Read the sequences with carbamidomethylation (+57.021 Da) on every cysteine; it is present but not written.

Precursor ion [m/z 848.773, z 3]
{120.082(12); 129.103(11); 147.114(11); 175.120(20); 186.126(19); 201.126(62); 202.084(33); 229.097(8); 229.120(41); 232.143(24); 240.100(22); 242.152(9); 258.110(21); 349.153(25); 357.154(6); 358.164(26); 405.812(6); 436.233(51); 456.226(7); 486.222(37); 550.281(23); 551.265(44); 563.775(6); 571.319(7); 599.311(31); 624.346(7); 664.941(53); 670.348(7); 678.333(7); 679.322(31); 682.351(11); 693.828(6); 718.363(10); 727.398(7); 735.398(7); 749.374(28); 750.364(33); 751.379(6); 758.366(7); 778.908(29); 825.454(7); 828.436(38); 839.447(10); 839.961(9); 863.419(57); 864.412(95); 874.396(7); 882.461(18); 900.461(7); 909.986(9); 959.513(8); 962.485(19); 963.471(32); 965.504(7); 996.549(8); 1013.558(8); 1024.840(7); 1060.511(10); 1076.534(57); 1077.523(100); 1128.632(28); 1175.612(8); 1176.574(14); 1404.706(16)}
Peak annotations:
| m/z | ion |
|---|---|
| 175.12 | y1+ +R |
| 232.14 | y2+ +G |
| 436.23 | y4+ +GF |
| 550.28 | y5+ +N |
| 678.33 | y6+ +Q |
| 749.37 | y7+ +A |
| 863.42 | y8+ +N |
| 962.49 | y9+ +V |
| 1076.53 | y10+ +N |
| 1175.61 | y11+ +V |
| 229.12 | b2+ +DL |
| 358.16 | b3+ +E |
| 486.22 | b4+ +Q |
| 599.31 | b5+ +L |
| 1013.56 | b9+ |
| 693.83 | y13-NH3++ |
| 682.35 | b6-H2O+ |
| 882.46 | b8-H2O+ |
| 201.13 | a2+ |
| 357.15 | int(QNN) |
| 456.23 | int(QNNV) |
| 120.08 | immonium F |
Best match: DLEQLTSLLQNNVNVNAQNGFGR - very high
Chemical formula: C107H174N34O38
Theoretical neutral mass: 2543.2728 Da
Cleavages seen: 15 of 22
Observed mass: 2543.297 Da
Residues whose order the peaks leave open: D1-L2, T6-L9, Q10-N12, G20-F21

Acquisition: The biological material was derived from Homo sapiens. The peptide ions were fragmented by HCD.